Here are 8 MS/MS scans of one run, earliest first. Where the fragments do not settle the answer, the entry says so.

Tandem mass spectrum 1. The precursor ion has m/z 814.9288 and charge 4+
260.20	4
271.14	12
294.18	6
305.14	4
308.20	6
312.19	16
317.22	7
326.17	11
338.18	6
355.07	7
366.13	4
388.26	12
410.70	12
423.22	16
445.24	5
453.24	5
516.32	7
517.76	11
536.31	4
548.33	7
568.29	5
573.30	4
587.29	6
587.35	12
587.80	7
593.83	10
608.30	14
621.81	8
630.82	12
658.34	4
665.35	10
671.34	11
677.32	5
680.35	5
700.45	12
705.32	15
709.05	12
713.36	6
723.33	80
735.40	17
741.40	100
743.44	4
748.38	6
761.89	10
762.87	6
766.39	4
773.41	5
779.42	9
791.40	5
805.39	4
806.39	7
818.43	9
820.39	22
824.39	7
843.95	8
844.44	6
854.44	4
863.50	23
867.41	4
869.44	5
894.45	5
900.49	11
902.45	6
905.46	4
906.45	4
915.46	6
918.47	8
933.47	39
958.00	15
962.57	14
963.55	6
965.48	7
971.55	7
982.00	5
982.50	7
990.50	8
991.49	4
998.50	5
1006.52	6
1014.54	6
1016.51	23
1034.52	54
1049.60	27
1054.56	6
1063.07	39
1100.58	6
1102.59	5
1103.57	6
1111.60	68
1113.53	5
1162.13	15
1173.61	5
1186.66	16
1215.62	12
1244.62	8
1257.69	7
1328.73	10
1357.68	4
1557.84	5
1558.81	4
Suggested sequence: KSAASYDPITPPLDLETQAAHSVYLAQAGIK with an M+1 precursor (firm, 99%)
Matched intensity: 71%
Observed mass: 3255.686 Da (M+1 peak)
Identified fragments:
260.20	y2
317.22	y3
388.26	y4
516.32	y5
587.35	y6
294.18	y6^2+
863.50	y8
962.57	y9
1049.60	y10
1186.66	y11
593.83	y11^2+
1257.69	y12
1328.73	y13
1557.84	y15
779.42	y15^2+
843.95	y16^2+
900.49	y17^2+
958.00	y18^2+
1014.54	y19^2+
1063.07	y20^2+
709.05	y20^3+
1111.60	y21^2+
741.40	y21^3+
1162.13	y22^2+
445.24	b5
608.30	b6
723.33	b7
820.39	b8
410.70	b8^2+
933.47	b9
1034.52	b10
517.76	b10^2+
1054.56	y20-17^2+
1102.59	y21-18^2+
705.32	b7-18
915.46	b9-18
1016.51	b10-18
991.49	b19-17^2+
1006.52	a10
271.14	internal QAA
308.20	internal PPL
312.19	internal PIT
326.17	internal DPI
366.13	internal SYD
423.22	internal PPLD
536.31	internal PPLDL
665.35	internal PPLDLE

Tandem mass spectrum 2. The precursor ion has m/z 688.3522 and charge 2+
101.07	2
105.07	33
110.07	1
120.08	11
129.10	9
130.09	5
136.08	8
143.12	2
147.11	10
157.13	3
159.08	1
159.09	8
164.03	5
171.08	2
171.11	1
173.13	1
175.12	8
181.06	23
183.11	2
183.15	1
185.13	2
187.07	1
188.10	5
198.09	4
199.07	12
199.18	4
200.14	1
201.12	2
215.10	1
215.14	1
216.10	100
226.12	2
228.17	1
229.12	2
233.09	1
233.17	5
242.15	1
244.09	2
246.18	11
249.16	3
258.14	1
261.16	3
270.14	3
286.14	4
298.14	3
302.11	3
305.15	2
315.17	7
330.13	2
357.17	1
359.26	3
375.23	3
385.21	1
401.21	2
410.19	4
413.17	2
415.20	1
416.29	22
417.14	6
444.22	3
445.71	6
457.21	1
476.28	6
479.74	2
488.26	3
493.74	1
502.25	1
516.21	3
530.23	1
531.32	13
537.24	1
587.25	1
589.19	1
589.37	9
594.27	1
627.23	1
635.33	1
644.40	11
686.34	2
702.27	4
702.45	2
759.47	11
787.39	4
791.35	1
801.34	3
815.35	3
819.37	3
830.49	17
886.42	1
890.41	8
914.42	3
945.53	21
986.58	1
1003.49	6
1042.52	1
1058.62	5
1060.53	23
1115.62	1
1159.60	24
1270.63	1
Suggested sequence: SQVDDWIDGIVK with an M+1 precursor (firm, 99%)
Matched intensity: 52%
Observed mass: 1374.690 Da (M+1 peak)
Identified fragments:
147.11	y1
246.18	y2
359.26	y3
416.29	y4
531.32	y5
644.40	y6
1060.53	y9
1159.60	y10
216.10	b2
315.17	b3
129.10	y1-18
130.09	y1-17
228.17	y2-18
1042.52	y9-18
1270.63	y11-17
635.33	y11-18^2+
198.09	b2-18
199.07	b2-17
298.14	b3-17
413.17	b4-17
188.10	a2
143.12	internal GI-28
171.11	internal GI
201.12	internal ID-28
215.10	internal VD
229.12	internal ID
286.14	internal IDG
302.11	internal DW
330.13	internal VDD
385.21	internal DGIV
415.20	internal DWI
417.14	internal DDW
516.21	internal VDDW
101.07	imm Q
159.09	imm W

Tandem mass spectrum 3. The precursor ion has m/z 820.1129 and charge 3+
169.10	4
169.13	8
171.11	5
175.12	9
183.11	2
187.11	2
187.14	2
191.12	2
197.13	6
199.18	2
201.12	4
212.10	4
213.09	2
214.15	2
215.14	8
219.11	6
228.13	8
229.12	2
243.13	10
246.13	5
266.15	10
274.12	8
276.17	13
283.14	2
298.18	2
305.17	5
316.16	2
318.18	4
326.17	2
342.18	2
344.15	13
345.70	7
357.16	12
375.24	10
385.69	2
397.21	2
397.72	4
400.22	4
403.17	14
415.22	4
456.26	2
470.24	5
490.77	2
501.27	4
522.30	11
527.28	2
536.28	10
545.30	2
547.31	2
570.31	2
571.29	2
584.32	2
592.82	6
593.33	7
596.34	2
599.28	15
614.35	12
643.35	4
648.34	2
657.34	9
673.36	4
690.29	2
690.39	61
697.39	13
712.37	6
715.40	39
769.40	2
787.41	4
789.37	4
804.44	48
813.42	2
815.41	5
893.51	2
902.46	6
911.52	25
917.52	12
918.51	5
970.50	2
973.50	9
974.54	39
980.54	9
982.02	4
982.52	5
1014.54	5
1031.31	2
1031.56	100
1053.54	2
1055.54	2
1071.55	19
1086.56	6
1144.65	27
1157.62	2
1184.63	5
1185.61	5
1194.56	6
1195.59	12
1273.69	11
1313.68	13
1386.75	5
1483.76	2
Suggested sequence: KAAETLTPVC[Carbamidomethyl]LELGGLNPAFVTR with an M+1 precursor (firm, 99%)
Matched intensity: 80%
Observed mass: 2457.317 Da (M+1 peak)
Identified fragments:
175.12	y1
276.17	y2
375.24	y3
522.30	y4
690.39	y6
345.70	y6^2+
804.44	y7
917.52	y8
974.54	y9
1031.56	y10
1144.65	y11
1273.69	y12
400.22	b4
501.27	b5
614.35	b6
715.40	b7
911.52	b9
456.26	b9^2+
1071.55	b10
536.28	b10^2+
1184.63	b11
592.82	b11^2+
1313.68	b12
657.34	b12^2+
787.41	y7-17
1014.54	y10-17
183.11	b2-17
596.34	b6-18
697.39	b7-18
397.72	b8-18^2+
893.51	b9-18
1053.54	b10-18
527.28	b10-18^2+
648.34	b12-18^2+
169.10	internal PA
169.13	internal PV-28
171.11	internal LG
187.14	internal TL-28
191.12	internal AF-28
197.13	internal PV
201.12	internal VT
212.10	internal NP
215.14	internal TL
219.11	internal AF
228.13	internal LN
243.13	internal LE
246.13	internal C[Carbamidomethyl]L-28
274.12	internal C[Carbamidomethyl]L
298.18	internal TPV
318.18	internal AFV
342.18	internal GGLN
357.16	internal PVC[Carbamidomethyl]
403.17	internal C[Carbamidomethyl]LE
415.22	internal AETL
470.24	internal PVC[Carbamidomethyl]L
599.28	internal PVC[Carbamidomethyl]LE
712.37	internal PVC[Carbamidomethyl]LEL

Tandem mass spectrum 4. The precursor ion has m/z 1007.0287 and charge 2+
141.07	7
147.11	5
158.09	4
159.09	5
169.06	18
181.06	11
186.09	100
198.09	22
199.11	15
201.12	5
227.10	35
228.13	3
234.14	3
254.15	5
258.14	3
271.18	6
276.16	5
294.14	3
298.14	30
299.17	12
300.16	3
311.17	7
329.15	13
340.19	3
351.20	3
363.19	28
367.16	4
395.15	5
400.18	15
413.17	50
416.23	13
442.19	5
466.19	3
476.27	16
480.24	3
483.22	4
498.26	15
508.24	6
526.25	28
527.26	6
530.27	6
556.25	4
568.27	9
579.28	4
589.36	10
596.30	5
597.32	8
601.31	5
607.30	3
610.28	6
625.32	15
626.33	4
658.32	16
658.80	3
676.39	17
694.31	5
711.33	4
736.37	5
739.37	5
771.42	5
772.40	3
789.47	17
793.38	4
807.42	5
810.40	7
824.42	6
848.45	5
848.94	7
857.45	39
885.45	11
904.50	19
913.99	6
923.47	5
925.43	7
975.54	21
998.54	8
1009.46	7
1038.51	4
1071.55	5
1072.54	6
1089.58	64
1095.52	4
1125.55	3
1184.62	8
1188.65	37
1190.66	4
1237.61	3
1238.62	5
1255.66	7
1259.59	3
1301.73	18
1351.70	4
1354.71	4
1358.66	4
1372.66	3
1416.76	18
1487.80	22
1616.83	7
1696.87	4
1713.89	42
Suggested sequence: ANIPEADLVNADLSLLSEK with an M+1 precursor (firm, 99%)
Matched intensity: 70%
Observed mass: 2012.043 Da (M+1 peak)
Identified fragments:
147.11	y1
276.16	y2
363.19	y3
476.27	y4
589.36	y5
676.39	y6
789.47	y7
904.50	y8
975.54	y9
1089.58	y10
1188.65	y11
1301.73	y12
1416.76	y13
1487.80	y14
1616.83	y15
1713.89	y16
857.45	y16^2+
913.99	y17^2+
186.09	b2
299.17	b3
596.30	b6
711.33	b7
824.42	b8
258.14	y2-18
1696.87	y16-17
848.45	y16-18^2+
848.94	y16-17^2+
169.06	b2-17
508.24	b5-17
579.28	b6-17
694.31	b7-17
158.09	a2
271.18	a3
199.11	internal PE-28
201.12	internal LS
227.10	internal PE
228.13	internal NI
298.14	internal PEA
300.16	internal ADL
340.19	internal IPE
400.18	internal VNAD
413.17	internal PEAD
526.25	internal PEADL
625.32	internal PEADLV

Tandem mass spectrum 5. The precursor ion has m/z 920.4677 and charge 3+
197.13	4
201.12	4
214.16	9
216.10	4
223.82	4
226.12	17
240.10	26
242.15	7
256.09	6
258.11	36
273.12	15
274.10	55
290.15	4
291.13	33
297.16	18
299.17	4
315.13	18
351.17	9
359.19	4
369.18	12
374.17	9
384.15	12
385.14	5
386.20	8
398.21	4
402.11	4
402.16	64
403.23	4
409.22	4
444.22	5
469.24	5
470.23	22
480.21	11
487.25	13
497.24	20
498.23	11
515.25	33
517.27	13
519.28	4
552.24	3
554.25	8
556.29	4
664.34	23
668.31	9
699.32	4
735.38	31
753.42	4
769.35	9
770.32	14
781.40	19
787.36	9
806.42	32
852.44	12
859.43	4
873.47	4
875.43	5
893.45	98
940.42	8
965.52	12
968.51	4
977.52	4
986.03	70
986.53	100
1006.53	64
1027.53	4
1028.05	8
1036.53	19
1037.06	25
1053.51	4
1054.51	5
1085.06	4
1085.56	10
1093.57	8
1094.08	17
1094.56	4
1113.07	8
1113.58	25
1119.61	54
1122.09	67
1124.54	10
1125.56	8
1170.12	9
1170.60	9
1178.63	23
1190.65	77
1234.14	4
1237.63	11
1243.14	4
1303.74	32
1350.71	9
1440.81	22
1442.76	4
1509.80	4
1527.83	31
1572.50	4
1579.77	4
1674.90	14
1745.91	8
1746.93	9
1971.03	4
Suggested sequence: SGEQLGNTPQAFSHLALISAAFNLDR with an M+2 precursor (firm, 99%)
Matched intensity: 81%
Observed mass: 2758.381 Da (M+2 peak)
Identified fragments:
290.15	y2
403.23	y3
517.27	y4
664.34	y5
735.38	y6
806.42	y7
893.45	y8
1006.53	y9
1119.61	y10
1190.65	y11
1303.74	y12
1440.81	y13
1527.83	y14
1674.90	y15
1745.91	y16
873.47	y16^2+
1971.03	y18
986.03	y18^2+
1093.57	y20^2+
1122.09	y21^2+
1178.63	y22^2+
274.10	b3
402.16	b4
515.25	b5
787.36	b8
273.12	y2-17
386.20	y3-17
359.19	y6-18^2+
875.43	y8-18
977.52	y18-17^2+
1027.53	y19-18^2+
1028.05	y19-17^2+
1085.06	y20-17^2+
1113.07	y21-18^2+
1113.58	y21-17^2+
1170.12	y22-17^2+
1234.14	y23-17^2+
256.09	b3-18
384.15	b4-18
385.14	b4-17
497.24	b5-18
498.23	b5-17
554.25	b6-18
769.35	b8-18
770.32	b8-17
374.17	a4
487.25	a5
201.12	internal IS
214.16	internal QL-28
216.10	internal NT
226.12	internal PQ
240.10	internal EQ-18
242.15	internal QL
258.11	internal EQ
297.16	internal PQA
299.17	internal QLG
315.13	internal GEQ
398.21	internal TPQA
409.22	internal SHLA
668.31	internal PQAFSH
986.53	y18^2+ iso1
1085.56	y20-17^2+ iso1
1094.08	y20^2+ iso1
1746.93	y16 iso1

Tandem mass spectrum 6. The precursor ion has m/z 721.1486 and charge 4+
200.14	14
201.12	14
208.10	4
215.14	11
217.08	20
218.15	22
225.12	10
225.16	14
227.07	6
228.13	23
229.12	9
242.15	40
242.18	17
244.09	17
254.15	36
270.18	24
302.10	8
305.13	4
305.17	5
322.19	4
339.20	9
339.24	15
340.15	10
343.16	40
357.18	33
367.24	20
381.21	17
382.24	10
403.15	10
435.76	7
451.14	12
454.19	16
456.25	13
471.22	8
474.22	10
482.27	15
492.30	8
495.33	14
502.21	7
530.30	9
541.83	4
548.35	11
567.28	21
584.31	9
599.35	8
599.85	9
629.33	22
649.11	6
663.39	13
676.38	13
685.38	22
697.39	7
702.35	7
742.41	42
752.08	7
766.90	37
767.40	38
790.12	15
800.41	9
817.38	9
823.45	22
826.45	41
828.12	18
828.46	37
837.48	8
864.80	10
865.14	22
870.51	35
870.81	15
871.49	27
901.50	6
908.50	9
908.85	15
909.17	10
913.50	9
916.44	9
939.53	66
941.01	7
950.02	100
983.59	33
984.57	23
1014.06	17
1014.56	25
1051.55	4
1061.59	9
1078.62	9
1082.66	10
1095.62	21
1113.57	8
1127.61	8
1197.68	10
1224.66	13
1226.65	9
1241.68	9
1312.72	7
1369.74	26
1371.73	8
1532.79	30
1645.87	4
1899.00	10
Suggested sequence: GVLQDLNLKPGVIYGDDVLKLFTYAK with an M+2 precursor (speculative, 35%) or GVLQDLN[Deamidated]LKPGVIYGDDVLKLFTYAK with an M+1 precursor (speculative, 25%) or GVLQ[Deamidated]DLNLKPGVIYGDDVLKLFTYAK with an M+1 precursor (speculative, 25%)
The 1 Da shift has two readings: isotope or deamidation.
Observed mass: 2880.565 Da (M+2 peak)
Identified fragments under the best match:
218.15	y2
381.21	y3
482.27	y4
629.33	y5
742.41	y6
870.51	y7
435.76	y7^2+
983.59	y8
492.30	y8^2+
1082.66	y9
541.83	y9^2+
1197.68	y10
599.35	y10^2+
1312.72	y11
1369.74	y12
685.38	y12^2+
1532.79	y13
766.90	y13^2+
1645.87	y14
823.45	y14^2+
901.50	y16^2+
1899.00	y17
950.02	y17^2+
1014.06	y18^2+
676.38	y18^3+
1127.61	y20^2+
752.08	y20^3+
1241.68	y22^2+
828.12	y22^3+
870.81	y23^3+
908.50	y24^3+
270.18	b3
1078.62	b10
200.14	y2-18
201.12	y2-17
941.01	y17-18^2+
1061.59	b10-17
242.18	a3
228.13	internal LN
229.12	internal DL
242.15	internal LQ
244.09	internal QD
254.15	internal PGV
339.24	internal LKP
343.16	internal DLN
357.18	internal LQD
367.24	internal PGVI
382.24	internal KPGV
451.14	internal YGDD
456.25	internal VLQD
471.22	internal QDLN
530.30	internal PGVIY
599.85	y10^2+ iso1
767.40	y13^2+ iso1
828.46	y22^3+ iso1
1014.56	y18^2+ iso1

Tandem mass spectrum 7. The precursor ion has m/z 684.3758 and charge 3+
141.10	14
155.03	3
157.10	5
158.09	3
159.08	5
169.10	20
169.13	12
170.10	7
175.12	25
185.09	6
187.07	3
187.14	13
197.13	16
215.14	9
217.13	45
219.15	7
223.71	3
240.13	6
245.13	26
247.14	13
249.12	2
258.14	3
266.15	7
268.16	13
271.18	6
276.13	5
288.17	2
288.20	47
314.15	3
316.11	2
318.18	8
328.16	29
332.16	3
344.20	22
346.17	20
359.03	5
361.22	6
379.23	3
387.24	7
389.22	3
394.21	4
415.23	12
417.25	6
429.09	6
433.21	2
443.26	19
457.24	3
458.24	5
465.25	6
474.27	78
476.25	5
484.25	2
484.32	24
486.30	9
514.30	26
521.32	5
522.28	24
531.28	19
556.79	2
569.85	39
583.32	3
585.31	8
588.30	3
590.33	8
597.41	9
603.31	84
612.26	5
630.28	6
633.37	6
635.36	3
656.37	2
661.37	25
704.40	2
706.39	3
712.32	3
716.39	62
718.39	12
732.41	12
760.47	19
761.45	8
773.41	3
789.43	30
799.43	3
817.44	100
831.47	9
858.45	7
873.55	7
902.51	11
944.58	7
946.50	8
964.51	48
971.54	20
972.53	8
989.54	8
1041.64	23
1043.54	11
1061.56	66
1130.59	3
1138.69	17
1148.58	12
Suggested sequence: APVFVFAGLSPFTLEGELR with an M+1 precursor (firm, 99%)
Matched intensity: 77%
Observed mass: 2050.106 Da (M+1 peak)
Identified fragments:
175.12	y1
288.20	y2
417.25	y3
474.27	y4
603.31	y5
716.39	y6
817.44	y7
964.51	y8
1061.56	y9
531.28	y9^2+
169.10	b2
268.16	b3
415.23	b4
514.30	b5
661.37	b6
732.41	b7
789.43	b8
902.51	b9
989.54	b10
158.09	y1-17
271.18	y2-17
457.24	y4-17
799.43	y7-18
946.50	y8-18
522.28	y9-18^2+
1130.59	y10-18
971.54	b10-18
141.10	a2
387.24	a4
157.10	internal SP-28
159.08	internal EG-28
169.13	internal PV-28
185.09	internal SP
187.07	internal EG
187.14	internal TL-28
197.13	internal PV
215.14	internal TL
217.13	internal PF-28
219.15	internal VF-28
240.13	internal GLS-18
245.13	internal PF
247.14	internal VF
249.12	internal FT
258.14	internal GLS
276.13	internal FAG
314.15	internal SPF-18
316.11	internal EGE
318.18	internal VFA
328.16	internal PFT-18
332.16	internal SPF
344.20	internal PVF
346.17	internal PFT
389.22	internal FAGL
394.21	internal FVF
433.21	internal SPFT
443.26	internal PVFV
465.25	internal FVFA
588.30	internal PFTLE
590.33	internal PVFVF

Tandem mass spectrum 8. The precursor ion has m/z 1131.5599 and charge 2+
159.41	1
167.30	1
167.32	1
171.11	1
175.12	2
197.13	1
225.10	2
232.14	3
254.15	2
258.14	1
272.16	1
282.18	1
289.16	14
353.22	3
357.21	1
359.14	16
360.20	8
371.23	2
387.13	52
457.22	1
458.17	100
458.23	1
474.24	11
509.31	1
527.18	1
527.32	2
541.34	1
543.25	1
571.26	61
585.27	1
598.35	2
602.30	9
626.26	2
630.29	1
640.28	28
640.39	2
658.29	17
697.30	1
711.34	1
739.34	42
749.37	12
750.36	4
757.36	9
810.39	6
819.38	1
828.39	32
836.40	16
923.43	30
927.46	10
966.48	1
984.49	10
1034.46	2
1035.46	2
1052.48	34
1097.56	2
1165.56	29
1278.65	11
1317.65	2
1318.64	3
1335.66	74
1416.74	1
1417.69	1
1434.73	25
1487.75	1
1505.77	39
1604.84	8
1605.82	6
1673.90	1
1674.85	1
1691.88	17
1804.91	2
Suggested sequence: C[Pyro-carbamidomethyl]SGVALSVAVGLLESSFQNAGGR (fair, 70%)
Observed mass: 2261.105 Da
Identified fragments:
175.12	y1
232.14	y2
289.16	y3
360.20	y4
474.24	y5
602.30	y6
749.37	y7
836.40	y8
923.43	y9
1052.48	y10
1165.56	y11
1278.65	y12
1335.66	y13
1434.73	y14
1505.77	y15
1604.84	y16
1691.88	y17
387.13	b4
458.17	b5
571.26	b6
658.29	b7
757.36	b8
828.39	b9
927.46	b10
984.49	b11
1097.56	b12
585.27	y6-17
819.38	y8-17
1034.46	y10-18
1035.46	y10-17
1317.65	y13-18
1318.64	y13-17
1416.74	y14-18
1487.75	y15-18
1674.85	y17-17
640.28	b7-18
739.34	b8-18
810.39	b9-18
966.48	b11-18
359.14	a4
630.29	a7
171.11	internal VA
254.15	internal ALS-18
258.14	internal SVA
272.16	internal ALS
357.21	internal SVAV
371.23	internal VALS

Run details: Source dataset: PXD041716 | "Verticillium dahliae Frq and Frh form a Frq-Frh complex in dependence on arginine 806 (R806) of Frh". Taxon: Verticillium dahliae JR2. The sample: strain: JR2; material: mycelium; medium: simulated xylem medium (liquid); time: 2 days. Proteolysis: trypsin. Fragment spectra were generated by HCD and measured on Q Exactive HF.